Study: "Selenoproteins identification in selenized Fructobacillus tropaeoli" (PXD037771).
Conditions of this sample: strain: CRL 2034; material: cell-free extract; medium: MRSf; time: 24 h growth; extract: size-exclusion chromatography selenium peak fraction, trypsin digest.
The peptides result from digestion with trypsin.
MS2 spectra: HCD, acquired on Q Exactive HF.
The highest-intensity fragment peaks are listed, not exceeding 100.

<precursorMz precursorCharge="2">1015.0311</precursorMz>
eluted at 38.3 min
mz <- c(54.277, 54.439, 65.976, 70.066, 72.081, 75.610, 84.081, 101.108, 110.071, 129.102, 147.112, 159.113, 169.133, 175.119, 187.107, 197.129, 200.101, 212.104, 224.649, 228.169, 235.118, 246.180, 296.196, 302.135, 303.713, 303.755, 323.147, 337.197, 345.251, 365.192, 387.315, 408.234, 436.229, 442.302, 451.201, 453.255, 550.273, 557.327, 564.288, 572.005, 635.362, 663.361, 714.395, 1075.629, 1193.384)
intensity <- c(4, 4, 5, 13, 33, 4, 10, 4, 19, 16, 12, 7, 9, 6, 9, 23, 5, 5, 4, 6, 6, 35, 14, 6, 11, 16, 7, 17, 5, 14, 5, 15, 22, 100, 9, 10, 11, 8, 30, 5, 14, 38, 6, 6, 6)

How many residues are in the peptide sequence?
The peptide has 19 residues.

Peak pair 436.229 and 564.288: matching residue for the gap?
The gap is 128.059, which matches glutamine (Q), residue mass 128.059.

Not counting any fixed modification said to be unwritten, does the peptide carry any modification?
No modification to report.

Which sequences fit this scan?
* IGGHAQVPHYVSPEDPVVK: firm, 99%

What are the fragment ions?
{"y(1)": 147.112, "y(2)": 246.180, "y(3)": 345.251, "y(4)": 442.302, "y(5)": 557.327, "b(4)": 365.192, "b(5)": 436.229, "b(6)": 564.288, "b(7)": 663.361, "y(1)-H2O": 129.102, "y(2)-H2O": 228.169, "a(4)": 337.197, "a(5)": 408.234, "a(7)": 635.362, "int(VS-CO)": 159.113, "int(VP-CO)": 169.133, "int(VS)": 187.107, "int(VP)": 197.129, "int(AQ)": 200.101, "int(PH)": 235.118, "int(PVV)": 296.196, "int(GGHA)": 323.147, "immonium P": 70.066, "immonium V": 72.081, "immonium K-NH3": 84.081, "immonium K": 101.108, "immonium H": 110.071}